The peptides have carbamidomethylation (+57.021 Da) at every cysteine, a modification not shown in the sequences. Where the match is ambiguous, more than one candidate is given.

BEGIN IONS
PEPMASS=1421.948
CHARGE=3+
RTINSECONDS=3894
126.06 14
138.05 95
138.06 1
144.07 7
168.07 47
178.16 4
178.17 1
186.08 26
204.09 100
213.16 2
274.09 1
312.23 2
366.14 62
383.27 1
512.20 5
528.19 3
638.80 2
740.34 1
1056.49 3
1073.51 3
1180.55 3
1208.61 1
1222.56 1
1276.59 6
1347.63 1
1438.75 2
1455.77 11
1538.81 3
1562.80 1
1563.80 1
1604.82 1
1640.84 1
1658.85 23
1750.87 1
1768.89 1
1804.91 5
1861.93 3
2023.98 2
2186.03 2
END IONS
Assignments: 1073.51 [y10]; 213.16 [b2]; 312.23 [b3]; 383.27 [b4]; 1208.61 [b12]; 1056.49 [y10-NH3]; 138.05 [HexNAc fragment oxonium]; 144.07 [HexNAc fragment oxonium]; 168.07 [HexNAc-2H2O oxonium]; 186.08 [HexNAc-H2O oxonium]; 204.09 [HexNAc oxonium]; 366.14 [HexHexNAc oxonium]; 512.20 [HexHexNAcFuc oxonium]; 528.19 [Hex2HexNAc oxonium]; 1455.77 [Y0]; 1658.85 [Y1]; 1804.91 [Y1+Fuc]; 1861.93 [Y2]; 2023.98 [Y3]; 2186.03 [Y4]
Sequence: VLVAPPSEEANTTK, glycosylated (about 2807 Da of glycan, composition uncertain), taking the precursor as the M+1 isotope peak [strong]
Observed mass: 4262.822 Da

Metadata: The sample: organism: Mus musculus; material: brain; treatment: untreated; extract: C18 desalting, MAX then HILIC glycopeptide enrichment. The protease here was trypsin. Spectra from Orbitrap Fusion Lumos, fragmentation method HCD.